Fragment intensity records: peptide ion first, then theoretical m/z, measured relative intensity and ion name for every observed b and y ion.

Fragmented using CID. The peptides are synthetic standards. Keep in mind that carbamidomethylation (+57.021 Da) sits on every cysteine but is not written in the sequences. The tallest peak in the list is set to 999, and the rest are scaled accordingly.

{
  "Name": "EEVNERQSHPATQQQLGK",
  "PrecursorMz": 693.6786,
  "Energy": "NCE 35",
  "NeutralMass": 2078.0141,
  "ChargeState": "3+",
  "mz_values": [204.134,223.142,259.092,287.171,317.218,351.201,358.161,401.725,437.243,445.277,472.204,485.769,486.723,554.299,555.252,573.336,597.815,601.246,603.779,639.297,661.844,701.394,739.895,753.850,757.348,802.442,804.416,817.880,861.438,873.479,881.909,885.406,910.972,938.451,970.532,972.438,1107.591,1109.497,1194.623,1206.550,1277.587,1322.681,1378.635,1506.693,1634.752],
  "intensity_values": [40,4,26,3,77,5,7,5,4,31,1,689,351,42,351,50,24,30,69,140,25,30,209,80,23,303,67,133,172,291,379,45,162,321,999,193,13,562,2,2,15,1,3,2,1],
  "ion": ["y2","y4 2+","b2","y5 2+","y3","y6 2+","b3","y7 2+","y8 2+","y4","b4","y9 2+","b8 2+","y10 2+","b9 2+","y5","y11 2+","b5","b10 2+","b11 2+","y12 2+","y6","y13 2+","b13 2+","b6","y7","y14 2+","b14 2+","y15 2+","y8","b15 2+","b7","y16 2+","b16 2+","y9","b8","y10","b9","y11","b10","b11","y12","b12","b13","b14"]
}

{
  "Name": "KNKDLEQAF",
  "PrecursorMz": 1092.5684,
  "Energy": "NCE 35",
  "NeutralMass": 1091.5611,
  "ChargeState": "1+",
  "mz_values": [365.182,371.240,486.267,494.225,599.351,607.309,722.336,728.394,850.430,856.452,927.489,964.473],
  "intensity_values": [4,41,52,5,95,8,8,368,186,414,999,279],
  "ion": ["y3","b3","b4","y4","b5","y5","y6","b6","y7","b7","b8","y8"]
}

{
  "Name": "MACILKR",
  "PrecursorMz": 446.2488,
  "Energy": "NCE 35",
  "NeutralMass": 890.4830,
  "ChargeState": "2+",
  "mz_values": [175.119,203.085,265.195,303.214,345.210,359.193,363.116,380.729,416.298,476.200,529.382,589.284,689.413,717.379,760.450],
  "intensity_values": [292,122,4,176,999,5,326,556,440,74,420,64,703,11,244],
  "ion": ["y1","b2","y4 2+","y2","y5 2+","b6 2+","b3","y6 2+","y3","b4","y4","b5","y5","b6","y6"]
}

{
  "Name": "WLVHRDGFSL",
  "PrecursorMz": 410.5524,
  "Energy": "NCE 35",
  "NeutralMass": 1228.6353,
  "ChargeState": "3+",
  "mz_values": [132.102,219.134,268.653,300.171,346.703,347.680,399.239,404.217,416.209,423.224,432.727,465.743,506.262,522.285,536.298,538.251,549.778,692.399,694.352,807.426,831.411],
  "intensity_values": [98,57,1,20,14,8,240,13,5,1,5,107,250,174,16,5,999,2,6,1,1],
  "ion": ["y1","y2","b4 2+","b2","b5 2+","y6 2+","b3","b6 2+","y7 2+","y4","b7 2+","y8 2+","b8 2+","y9 2+","b4","y5","b9 2+","b5","y6","b6","y7"]
}

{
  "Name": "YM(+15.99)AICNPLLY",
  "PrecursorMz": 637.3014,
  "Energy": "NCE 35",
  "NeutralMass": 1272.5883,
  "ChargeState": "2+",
  "mz_values": [182.081,295.165,311.106,382.143,408.249,495.227,505.302,619.345,655.258,769.301,779.376,866.354,892.460,963.497,979.438,1092.522],
  "intensity_values": [59,294,48,64,33,175,364,999,170,350,180,40,37,101,906,524],
  "ion": ["y1","y2","b2","b3","y3","b4","y4","y5","b5","b6","y6","b7","y7","y8","b8","b9"]
}

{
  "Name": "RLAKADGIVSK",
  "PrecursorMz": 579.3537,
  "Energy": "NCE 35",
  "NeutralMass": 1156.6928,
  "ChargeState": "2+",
  "mz_values": [234.145,252.163,270.192,328.198,333.213,341.230,345.195,356.709,409.243,413.251,446.297,462.785,469.325,503.319,506.301,540.362,618.346,655.389,689.383,712.410,817.478,825.494,888.515,924.562,1001.599,1011.595],
  "intensity_values": [303,4,42,32,189,59,4,9,10,62,31,120,142,785,202,117,58,999,52,43,16,375,22,696,72,128],
  "ion": ["y2","y5 2+","b2","b6 2+","y3","b3","y7 2+","b7 2+","y8 2+","b8 2+","y4","b9 2+","b4","y5","b10 2+","b5","y6","b6","y7","b7","y8","b8","y9","b9","y10","b10"]
}

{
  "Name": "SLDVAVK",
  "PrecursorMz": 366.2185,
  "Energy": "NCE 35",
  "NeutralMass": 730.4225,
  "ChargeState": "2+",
  "mz_values": [147.113,201.123,246.181,266.160,316.150,317.218,322.703,415.219,416.287,486.256,531.314,585.324,644.398],
  "intensity_values": [23,272,13,1,39,36,7,12,49,13,999,22,16],
  "ion": ["y1","b2","y2","y5 2+","b3","y3","y6 2+","b4","y4","b5","y5","b6","y6"]
}

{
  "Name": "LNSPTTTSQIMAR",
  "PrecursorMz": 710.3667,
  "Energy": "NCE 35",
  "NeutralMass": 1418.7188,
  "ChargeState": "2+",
  "mz_values": [228.134,246.156,315.166,353.189,377.197,412.219,454.237,490.281,504.761,513.267,553.287,596.803,614.314,618.339,653.825,705.371,715.362,802.394,806.419,907.467,930.453,1008.514,1043.537,1105.567,1174.577,1192.599,1245.614,1306.642],
  "intensity_values": [69,56,116,1,197,8,4,111,15,21,629,999,19,85,45,166,4,13,219,161,38,92,93,598,66,256,41,4],
  "ion": ["b2","y2","b3","y6 2+","y3","b4","y8 2+","y4","y9 2+","b5","y10 2+","y11 2+","b6","y5","y12 2+","y6","b7","b8","y7","y8","b9","y9","b10","y10","b11","y11","b12","y12"]
}

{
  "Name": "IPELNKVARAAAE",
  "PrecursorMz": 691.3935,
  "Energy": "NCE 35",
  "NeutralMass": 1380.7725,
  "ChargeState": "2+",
  "mz_values": [211.144,219.098,290.135,340.187,344.193,348.208,361.172,408.240,433.261,453.271,465.262,511.311,517.273,521.804,546.830,567.314,582.348,586.325,588.310,617.867,634.852,687.378,695.409,794.477,815.473,865.514,929.516,1021.615,1042.600,1092.652,1163.690,1171.643,1234.727,1268.696],
  "intensity_values": [11,7,2,87,1,1,5,6,5,28,8,39,87,89,36,37,243,104,191,319,999,8,9,29,127,35,202,22,115,7,12,76,6,18],
  "ion": ["b2","y2","y3","b3","y7 2+","b6 2+","y4","y8 2+","b8 2+","b4","y9 2+","b9 2+","y5","y10 2+","b10 2+","b5","b11 2+","y11 2+","y6","b12 2+","y12 2+","y7","b6","b7","y8","b8","y9","b9","y10","b10","b11","y11","b12","y12"]
}

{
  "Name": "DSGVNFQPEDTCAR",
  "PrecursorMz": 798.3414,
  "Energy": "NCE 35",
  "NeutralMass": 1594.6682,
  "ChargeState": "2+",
  "mz_values": [246.156,260.088,359.156,406.187,424.682,473.199,488.711,507.234,562.245,619.267,620.267,622.261,668.801,697.312,740.828,748.326,751.304,845.379,848.357,974.421,976.415,1089.448,1123.484,1190.496,1237.527,1336.595,1350.527,1393.616,1421.564],
  "intensity_values": [2,9,25,22,2,28,9,46,1,31,133,37,21,36,7,364,12,4,999,16,210,27,107,16,141,1,5,1,17],
  "ion": ["y2","b3","b4","y3","y7 2+","b5","y8 2+","y4","y9 2+","y10 2+","b6","y5","y11 2+","y12 2+","y13 2+","b7","y6","b8","y7","b9","y8","b10","y9","b11","y10","y11","b12","y12","b13"]
}

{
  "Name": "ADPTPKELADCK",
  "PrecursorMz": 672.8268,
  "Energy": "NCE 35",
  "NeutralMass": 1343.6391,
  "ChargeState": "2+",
  "mz_values": [284.124,307.143,368.171,385.172,422.170,426.727,432.218,462.245,480.745,482.225,493.208,531.268,579.795,599.774,606.292,610.320,637.308,735.334,739.362,852.446,863.429,923.483,960.482,1038.510,1061.530,1158.582,1198.541],
  "intensity_values": [3,195,1,13,12,5,4,2,82,2,9,8,999,4,18,4,24,18,4,110,9,12,178,157,9,15,8],
  "ion": ["b3","y2","y6 2+","b4","y3","b8 2+","y7 2+","b9 2+","y8 2+","b5","y4","y9 2+","y10 2+","b11 2+","y5","b6","y11 2+","y6","b7","b8","y7","b9","y8","b10","y9","y10","b11"]
}

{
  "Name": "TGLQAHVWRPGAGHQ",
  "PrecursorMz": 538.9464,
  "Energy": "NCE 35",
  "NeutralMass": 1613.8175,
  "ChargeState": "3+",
  "mz_values": [159.076,171.082,235.111,272.160,283.638,284.135,304.661,341.157,354.195,361.688,400.219,412.194,447.235,454.728,469.215,471.256,504.262,525.286,566.268,572.792,573.812,602.323,608.310,608.315,637.841,666.352,672.339,707.383,722.369,728.881,734.881,757.392,893.463,908.449,1007.517,1049.564,1144.576,1146.617,1215.613,1331.697],
  "intensity_values": [11,3,7,60,7,16,2,26,3,57,39,12,12,214,16,49,193,189,218,397,20,5,537,537,22,101,326,120,53,164,999,87,32,75,40,17,2,1,1,2],
  "ion": ["b2","y3 2+","y5 2+","b3","y6 2+","y2","b6 2+","y3","b7 2+","y7 2+","b4","y4","b8 2+","y8 2+","y5","b5","y9 2+","b9 2+","y6","y10 2+","b10 2+","b11 2+","y11 2+","b6","b12 2+","b13 2+","y12 2+","b7","y7","y13 2+","b14 2+","y14 2+","b8","y8","y9","b9","y10","b10","y11","b13"]
}

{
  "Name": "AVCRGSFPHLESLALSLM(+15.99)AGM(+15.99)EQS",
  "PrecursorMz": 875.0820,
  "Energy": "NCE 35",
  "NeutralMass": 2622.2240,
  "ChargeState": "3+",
  "mz_values": [272.637,316.153,331.143,363.151,438.213,487.245,506.743,510.186,544.266,563.285,567.208,627.806,631.298,638.245,671.322,727.864,763.383,778.366,785.280,819.925,863.441,898.365,919.983,923.440,985.396,996.974,1012.478,1029.019,1040.490,1098.481,1125.562,1147.051,1169.518,1227.067,1254.605,1259.598,1282.602,1341.637,1454.721,1498.676,1611.760,1638.842],
  "intensity_values": [4,5,13,22,31,19,15,44,23,18,44,78,59,116,80,146,417,378,206,999,429,98,123,62,271,28,29,188,45,80,18,37,71,22,6,18,17,6,5,2,1,2],
  "ion": ["b5 2+","b6 2+","b3","y3","b8 2+","b4","b9 2+","y4","b5","b10 2+","y5","b11 2+","b6","y6","b12 2+","b13 2+","b14 2+","b7","y7","b15 2+","b16 2+","y8","b17 2+","y17 2+","y9","y18 2+","b9","b19 2+","y19 2+","y10","b10","y21 2+","y11","y22 2+","b11","b23 2+","y12","b12","b13","y14","y15","b15"]
}

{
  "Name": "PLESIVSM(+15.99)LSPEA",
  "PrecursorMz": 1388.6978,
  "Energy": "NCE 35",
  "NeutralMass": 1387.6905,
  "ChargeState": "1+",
  "mz_values": [403.182,427.219,516.266,540.303,639.371,663.302,726.403,750.334,849.402,873.439,962.486,986.523,1049.518,1073.555,1170.608,1178.561,1291.645,1299.650],
  "intensity_values": [4,31,67,43,123,16,66,66,30,141,17,330,22,999,24,11,5,293],
  "ion": ["y4","b4","y5","b5","b6","y6","b7","y7","y8","b8","y9","b9","y10","b10","b11","y11","y12","b12"]
}